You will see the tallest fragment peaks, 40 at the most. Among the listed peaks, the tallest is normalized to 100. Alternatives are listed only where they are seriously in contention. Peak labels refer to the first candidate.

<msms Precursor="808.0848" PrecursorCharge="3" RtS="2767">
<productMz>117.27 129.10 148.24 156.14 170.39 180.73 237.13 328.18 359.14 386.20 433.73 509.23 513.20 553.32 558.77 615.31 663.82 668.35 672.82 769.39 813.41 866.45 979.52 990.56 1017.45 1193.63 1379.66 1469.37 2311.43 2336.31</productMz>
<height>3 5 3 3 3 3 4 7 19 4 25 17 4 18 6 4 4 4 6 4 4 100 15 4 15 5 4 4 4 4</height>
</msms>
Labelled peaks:
* 553.32 = y4
* 668.35 = y5
* 769.39 = y6
* 866.45 = y7
* 433.73 = y7++
* 979.52 = y8
* 1193.63 = y10
* 359.14 = b4
* 1017.45 = b11
* 509.23 = b11++
* 558.77 = b12++
* 615.31 = b13++
* 672.82 = b14++
* 663.82 = b14-H2O++
* 328.18 = internal VLD
* 386.20 = internal GKEA
Ranked matches:
#1 (+42.01)-AGGMATTGKEAVLDVIPTDIHQR (35%)
#2 anything else (65%)
Measured neutral mass: 2421.233 Da

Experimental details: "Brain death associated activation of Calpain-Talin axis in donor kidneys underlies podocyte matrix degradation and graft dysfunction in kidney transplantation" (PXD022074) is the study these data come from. Source species: Homo sapiens. Recorded for this sample: run type: fraction series; material: kidney cortex biopsy, pooled; fraction: gel slice 16. Proteins were subjected to digestion with trypsin. Which instrument? Q Exactive HF.